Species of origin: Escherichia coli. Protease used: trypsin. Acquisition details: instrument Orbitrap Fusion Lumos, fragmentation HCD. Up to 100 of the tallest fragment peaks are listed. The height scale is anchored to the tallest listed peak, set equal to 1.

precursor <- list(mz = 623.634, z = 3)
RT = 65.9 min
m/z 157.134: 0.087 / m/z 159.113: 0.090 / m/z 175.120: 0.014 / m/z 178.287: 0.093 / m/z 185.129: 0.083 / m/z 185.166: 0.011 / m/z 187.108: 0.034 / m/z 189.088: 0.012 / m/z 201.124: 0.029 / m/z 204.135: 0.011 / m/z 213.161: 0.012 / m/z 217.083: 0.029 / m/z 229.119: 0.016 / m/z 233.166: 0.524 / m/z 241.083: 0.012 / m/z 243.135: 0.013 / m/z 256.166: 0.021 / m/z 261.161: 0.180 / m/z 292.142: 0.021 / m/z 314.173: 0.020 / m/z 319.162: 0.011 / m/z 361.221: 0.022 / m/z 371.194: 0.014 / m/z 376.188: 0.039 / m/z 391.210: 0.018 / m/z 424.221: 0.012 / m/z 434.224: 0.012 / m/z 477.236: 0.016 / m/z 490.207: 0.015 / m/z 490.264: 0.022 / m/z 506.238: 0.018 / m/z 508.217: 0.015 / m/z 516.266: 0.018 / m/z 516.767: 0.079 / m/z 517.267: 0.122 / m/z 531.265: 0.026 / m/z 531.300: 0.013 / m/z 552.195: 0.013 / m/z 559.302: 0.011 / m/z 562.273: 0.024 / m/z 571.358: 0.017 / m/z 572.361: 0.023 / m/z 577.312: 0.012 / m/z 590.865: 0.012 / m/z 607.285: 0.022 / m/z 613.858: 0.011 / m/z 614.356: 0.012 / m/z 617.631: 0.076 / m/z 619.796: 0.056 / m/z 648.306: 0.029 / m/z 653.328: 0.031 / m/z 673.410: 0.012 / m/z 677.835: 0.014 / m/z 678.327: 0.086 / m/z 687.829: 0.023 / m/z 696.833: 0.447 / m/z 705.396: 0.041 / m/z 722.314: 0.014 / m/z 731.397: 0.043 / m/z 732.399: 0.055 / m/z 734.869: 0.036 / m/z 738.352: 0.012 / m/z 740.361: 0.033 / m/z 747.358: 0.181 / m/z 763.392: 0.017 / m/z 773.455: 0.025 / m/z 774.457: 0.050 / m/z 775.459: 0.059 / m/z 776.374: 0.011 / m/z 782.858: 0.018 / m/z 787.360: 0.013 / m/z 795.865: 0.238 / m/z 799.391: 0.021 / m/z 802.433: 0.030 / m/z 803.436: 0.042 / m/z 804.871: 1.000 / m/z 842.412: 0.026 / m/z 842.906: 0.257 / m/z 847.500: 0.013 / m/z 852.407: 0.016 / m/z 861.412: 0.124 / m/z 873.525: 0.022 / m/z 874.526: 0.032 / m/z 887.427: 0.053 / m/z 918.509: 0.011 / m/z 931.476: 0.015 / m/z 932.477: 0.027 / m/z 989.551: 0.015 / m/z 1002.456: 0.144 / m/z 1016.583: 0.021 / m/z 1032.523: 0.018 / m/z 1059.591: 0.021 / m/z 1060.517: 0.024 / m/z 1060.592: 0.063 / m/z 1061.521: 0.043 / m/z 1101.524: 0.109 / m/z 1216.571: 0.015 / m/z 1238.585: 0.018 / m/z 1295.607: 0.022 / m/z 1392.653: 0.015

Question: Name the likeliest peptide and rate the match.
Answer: FIDTPGHVDFSYEVSR - 99%

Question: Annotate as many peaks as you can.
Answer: [(159.113, "internal-VS-CO"), (175.120, "y1"), (187.108, "internal-VS"), (189.088, "internal-DT-CO"), (201.124, "internal-ID-CO"), (217.083, "internal-DT"), (229.119, "internal-ID"), (233.166, "a2"), (261.161, "b2"), (292.142, "internal-PGH"), (361.221, "y3"), (376.188, "b3"), (391.210, "internal-PGHV"), (434.224, "b8^2+"), (477.236, "b4"), (490.264, "y4"), (506.238, "internal-PGHVD"), (617.631, "precursor-H2O^3+"), (619.796, "y10^2+"), (648.306, "y11^2+"), (653.328, "y5"), (687.829, "y12-H2O^2+"), (696.833, "y12^2+"), (738.352, "y13-H2O^2+"), (740.361, "y6"), (747.358, "y13^2+"), (795.865, "y14-H2O^2+"), (804.871, "y14^2+"), (852.407, "y15-H2O^2+"), (861.412, "y15^2+"), (887.427, "y7"), (1002.456, "y8"), (1101.524, "y9"), (1216.571, "b11"), (1238.585, "y10"), (1295.607, "y11"), (1392.653, "y12")]

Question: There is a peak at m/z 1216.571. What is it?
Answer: The ion b11 accounts for m/z 1216.571: the first 11 residues (FIDTPGHVDFS), charge 1+.

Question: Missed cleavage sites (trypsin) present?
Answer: It has none.

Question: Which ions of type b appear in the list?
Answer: b2, b3, b4, b8 and b11.

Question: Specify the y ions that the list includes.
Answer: y1, y3, y4, y5, y6, y7, y8, y9, y10, y11, y12, y13, y14 and y15.